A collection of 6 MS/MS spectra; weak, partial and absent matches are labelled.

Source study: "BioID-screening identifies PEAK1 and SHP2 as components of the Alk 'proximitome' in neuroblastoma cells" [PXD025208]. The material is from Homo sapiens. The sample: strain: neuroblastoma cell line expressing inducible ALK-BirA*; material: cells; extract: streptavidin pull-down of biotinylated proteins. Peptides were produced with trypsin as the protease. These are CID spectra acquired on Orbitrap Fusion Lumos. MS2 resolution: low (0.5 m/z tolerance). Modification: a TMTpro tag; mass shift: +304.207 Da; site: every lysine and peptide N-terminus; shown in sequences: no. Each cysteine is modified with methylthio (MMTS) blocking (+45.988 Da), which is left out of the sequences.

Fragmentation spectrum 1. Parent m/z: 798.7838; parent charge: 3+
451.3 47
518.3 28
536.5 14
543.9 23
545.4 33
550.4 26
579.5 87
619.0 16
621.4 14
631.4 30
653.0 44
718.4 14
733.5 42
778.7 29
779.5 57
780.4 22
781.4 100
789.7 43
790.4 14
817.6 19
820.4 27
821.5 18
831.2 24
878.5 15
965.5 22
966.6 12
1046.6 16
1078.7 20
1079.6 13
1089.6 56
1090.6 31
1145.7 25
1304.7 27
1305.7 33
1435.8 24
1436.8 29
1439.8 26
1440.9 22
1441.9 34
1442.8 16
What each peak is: 451.3 is y1; 543.9 is b9++; 545.4 is y8++; 579.5 is b10++; 619.0 is y9++; 631.4 is a4; 653.0 is b11++; 733.5 is y4; 778.7 is b14-H2O++; 817.6 is y14++; 820.4 is y5; 831.2 is b15++; 1089.6 is y8; 1090.6 is y8 13C; 1304.7 is b11
Sequence: ASPVTSPAAAFPTASPANK via the M+1 peak
P(correct): 0.90
Mods: only the fixed ones
Backbone bonds with an ion: 7 of 18
Neutral mass: 2393.330 Da (M+1 peak)

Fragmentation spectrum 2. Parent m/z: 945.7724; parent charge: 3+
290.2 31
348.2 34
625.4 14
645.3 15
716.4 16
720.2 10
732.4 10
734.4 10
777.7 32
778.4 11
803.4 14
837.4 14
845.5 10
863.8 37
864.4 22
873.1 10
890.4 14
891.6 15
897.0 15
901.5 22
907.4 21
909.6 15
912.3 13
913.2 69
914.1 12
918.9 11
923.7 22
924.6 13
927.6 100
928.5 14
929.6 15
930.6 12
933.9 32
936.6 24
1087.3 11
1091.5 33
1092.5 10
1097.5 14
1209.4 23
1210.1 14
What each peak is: 645.3 is y6; 716.4 is y7; 803.4 is y8; 837.4 is b13++; 863.8 is b14-H2O++; 873.1 is b14++; 890.4 is y9; 901.5 is b15++; 913.2 is parent-H3PO4+++; 1091.5 is y12; 1092.5 is y12 13C; 1097.5 is b7; 1209.4 is b22++ or y25++
Sequence: NTAES[Phospho]PISESTATAGSGSSANLDAGR
P(correct): 0.75
Alternatives: NTAESPISES[Phospho]TATAGSGSSANLDAGR (prob. 0.05)
Neutral mass: 2834.295 Da

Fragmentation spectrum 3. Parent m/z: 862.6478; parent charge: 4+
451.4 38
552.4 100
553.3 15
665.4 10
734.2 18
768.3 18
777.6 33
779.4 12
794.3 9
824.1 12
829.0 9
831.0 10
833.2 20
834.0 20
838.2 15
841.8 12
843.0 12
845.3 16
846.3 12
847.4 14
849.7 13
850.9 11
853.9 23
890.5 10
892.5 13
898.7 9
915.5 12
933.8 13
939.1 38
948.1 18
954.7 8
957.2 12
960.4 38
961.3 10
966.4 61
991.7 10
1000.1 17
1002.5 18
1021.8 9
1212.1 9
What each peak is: 451.4 is y1; 552.4 is y2; 553.3 is y2 13C; 665.4 is y3; 777.6 is y11++; 779.4 is y4; 833.2 is b4; 838.2 is parent-H3PO4++++; 841.8 is y12++; 892.5 is y13++; 898.7 is b13-H3PO4++; 939.1 is b13-H2O++; 957.2 is y14++; 991.7 is b14++; 1021.8 is y15++; 1212.1 is b18++
Sequence: DVM[Oxidation]S[Phospho]DETNNEETESPSQEFVNITK
P(correct): 0.45
Alternatives: DVM[Oxidation]SDET[Phospho]NNEETESPSQEFVNITK (prob. 0.40); DVM[Oxidation]SDETNNEETES[Phospho]PSQEFVNITK (prob. 0.05)
Neutral mass: 3446.562 Da

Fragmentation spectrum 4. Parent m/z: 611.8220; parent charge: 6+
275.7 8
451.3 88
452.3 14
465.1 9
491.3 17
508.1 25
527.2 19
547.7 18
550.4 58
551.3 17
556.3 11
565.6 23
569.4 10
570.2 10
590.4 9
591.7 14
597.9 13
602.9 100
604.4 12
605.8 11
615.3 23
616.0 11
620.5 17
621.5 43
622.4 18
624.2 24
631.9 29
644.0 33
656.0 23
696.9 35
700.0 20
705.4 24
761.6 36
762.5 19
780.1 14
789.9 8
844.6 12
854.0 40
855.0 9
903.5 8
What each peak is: 275.7 is y2++; 451.3 is y1; 452.3 is y1 13C; 550.4 is y2; 551.3 is y2 13C; 604.4 is y3-NH3; 615.3 is b10++; 621.5 is y3; 622.4 is y3 13C; 696.9 is b11++; 761.6 is b12++; 789.9 is b13++; 854.0 is b14++; 903.5 is b15++
Sequence: GLGHGAFGEVYEGQVSGM[Oxidation]PNDPSPLQVAVK via the M+1 peak
P(correct): 0.75
Neutral mass: 3664.888 Da (M+1 peak)

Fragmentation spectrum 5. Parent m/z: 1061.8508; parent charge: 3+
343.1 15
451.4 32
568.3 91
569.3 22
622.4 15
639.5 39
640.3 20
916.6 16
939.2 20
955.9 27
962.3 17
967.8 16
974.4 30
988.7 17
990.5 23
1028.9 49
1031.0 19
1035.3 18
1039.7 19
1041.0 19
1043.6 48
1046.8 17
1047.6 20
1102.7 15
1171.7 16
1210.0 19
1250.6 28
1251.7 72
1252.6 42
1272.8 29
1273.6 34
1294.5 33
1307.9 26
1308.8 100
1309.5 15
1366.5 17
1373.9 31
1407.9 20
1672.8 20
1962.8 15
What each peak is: 343.1 is y3; 568.3 is y5; 569.3 is y5 13C; 622.4 is y6-NH3; 639.5 is y6; 640.3 is y6 13C; 1046.8 is b16-H2O++; 1171.7 is y11-NH3; 1251.7 is b8; 1252.6 is b8 13C; 1272.8 is b20++; 1307.9 is b21++; 1308.8 is b9; 1309.5 is y24++
Sequence: LFITDEEVGPEETETDTFDAAPQPAR via the M+1 peak
P(correct): 0.90
Mods: only the fixed ones
Backbone bonds with an ion: 6 of 25
Neutral mass: 3182.531 Da (M+1 peak)

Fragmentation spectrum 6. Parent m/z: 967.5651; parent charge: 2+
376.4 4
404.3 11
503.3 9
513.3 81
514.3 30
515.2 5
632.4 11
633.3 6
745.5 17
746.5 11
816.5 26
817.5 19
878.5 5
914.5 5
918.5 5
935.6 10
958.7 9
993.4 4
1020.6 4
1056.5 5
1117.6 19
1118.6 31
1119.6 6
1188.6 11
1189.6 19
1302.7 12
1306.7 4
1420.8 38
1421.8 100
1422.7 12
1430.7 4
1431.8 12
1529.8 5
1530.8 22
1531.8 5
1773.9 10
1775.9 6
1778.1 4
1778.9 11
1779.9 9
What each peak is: 376.4 is a1; 404.3 is b1; 503.3 is b2; 513.3 is y4; 514.3 is y4 13C; 632.4 is b3; 633.3 is b3 13C; 745.5 is b4; 746.5 is b4 13C; 816.5 is b5; 878.5 is y7; 1020.6 is y9; 1117.6 is y10; 1188.6 is y11; 1420.8 is b11; 1430.7 is y13; 1529.8 is y14
Sequence: VVEIAPAAHLDPQLR via the M+1 peak
P(correct): 0.99
Mods: only the fixed ones
Backbone bonds with an ion: 8 of 14
Neutral mass: 1933.116 Da (M+1 peak)